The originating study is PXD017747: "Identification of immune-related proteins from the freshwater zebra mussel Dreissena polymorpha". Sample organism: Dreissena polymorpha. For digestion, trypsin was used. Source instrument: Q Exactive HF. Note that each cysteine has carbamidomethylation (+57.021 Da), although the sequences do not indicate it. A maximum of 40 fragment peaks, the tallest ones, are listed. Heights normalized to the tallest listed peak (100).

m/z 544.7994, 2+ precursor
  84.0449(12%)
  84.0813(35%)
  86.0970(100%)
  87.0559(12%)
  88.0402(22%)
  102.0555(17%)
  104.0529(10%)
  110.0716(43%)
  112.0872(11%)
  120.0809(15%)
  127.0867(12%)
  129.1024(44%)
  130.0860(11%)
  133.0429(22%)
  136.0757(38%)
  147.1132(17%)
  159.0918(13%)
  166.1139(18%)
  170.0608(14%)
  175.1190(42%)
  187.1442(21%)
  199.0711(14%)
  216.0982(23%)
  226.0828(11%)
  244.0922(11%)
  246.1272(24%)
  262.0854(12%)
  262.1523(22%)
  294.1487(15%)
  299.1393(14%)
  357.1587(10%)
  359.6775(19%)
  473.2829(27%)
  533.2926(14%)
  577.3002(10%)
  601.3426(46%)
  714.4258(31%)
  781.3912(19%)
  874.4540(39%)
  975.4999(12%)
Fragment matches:
ion	m/z
imm. Q-NH3	84.0449
imm. L/I	86.0970
imm. R-NH3	112.0872
imm. C(cam)	133.0429
y1	175.1190
a2	187.1442
b3-H2O	357.1587
y4	473.2829
y5	601.3426
y6	714.4258
y7	874.4540
y8	975.4999
Top hit: ITCIQGQIR
Reliability: 0.99
Chemical formula: C45H81N15O14S
Theoretical neutral mass: 1087.5808 Da
Mass error: +3.2 ppm
Matched intensity: 41%
Bond coverage: 6 of 8
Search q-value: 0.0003
Observed mass: 1087.584 Da